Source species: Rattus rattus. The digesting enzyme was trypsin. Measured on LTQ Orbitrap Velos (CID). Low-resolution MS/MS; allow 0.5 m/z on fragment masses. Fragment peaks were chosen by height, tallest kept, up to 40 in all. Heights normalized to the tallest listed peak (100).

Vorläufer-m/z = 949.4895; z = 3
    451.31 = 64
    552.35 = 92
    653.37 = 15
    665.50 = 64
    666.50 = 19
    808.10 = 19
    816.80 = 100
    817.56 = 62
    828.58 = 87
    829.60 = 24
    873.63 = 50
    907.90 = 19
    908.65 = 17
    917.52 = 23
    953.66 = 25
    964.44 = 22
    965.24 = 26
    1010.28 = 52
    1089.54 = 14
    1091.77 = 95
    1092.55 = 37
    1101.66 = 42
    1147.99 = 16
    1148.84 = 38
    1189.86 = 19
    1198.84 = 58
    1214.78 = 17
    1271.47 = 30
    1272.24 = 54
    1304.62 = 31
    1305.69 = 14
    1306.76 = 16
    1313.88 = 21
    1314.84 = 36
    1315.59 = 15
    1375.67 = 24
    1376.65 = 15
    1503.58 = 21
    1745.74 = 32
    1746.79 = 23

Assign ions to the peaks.
451.31: y1 | 552.35: y2 | 653.37: b3 | 665.50: y3 | 666.50: y3 M+1 | 808.10: b12-H2O(2+) | 816.80: b12(2+) | 828.58: y4 | 829.60: y4 M+1 | 873.63: b13(2+) | 917.52: b5 | 953.66: b14(2+) | 1010.28: b15(2+) | 1089.54: b7 | 1091.77: b16(2+) | 1101.66: y6 | 1147.99: b17(2+) | 1189.86: b18-H2O(2+) | 1198.84: b18(2+) | 1214.78: y7 | 1304.62: b9 | 1305.69: b9 M+1 | 1375.67: b10 | 1376.65: b10 M+1 | 1503.58: b11 | 1745.74: b13 | 1746.79: b13 M+1

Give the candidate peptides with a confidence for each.
(itraq8)-SFNYTGDSQAQELC(cam)LYLTK(itraq8), very strong

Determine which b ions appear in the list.
b3, b5, b7, b9, b10, b11, b12, b13, b14, b15, b16, b17 and b18.

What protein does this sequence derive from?
Gamma-tubulin complex component (Tubgcp2, A6HXD6, Rattus norvegicus), residues 363 to 381; the same sequence is also encoded elsewhere (other genes: 1).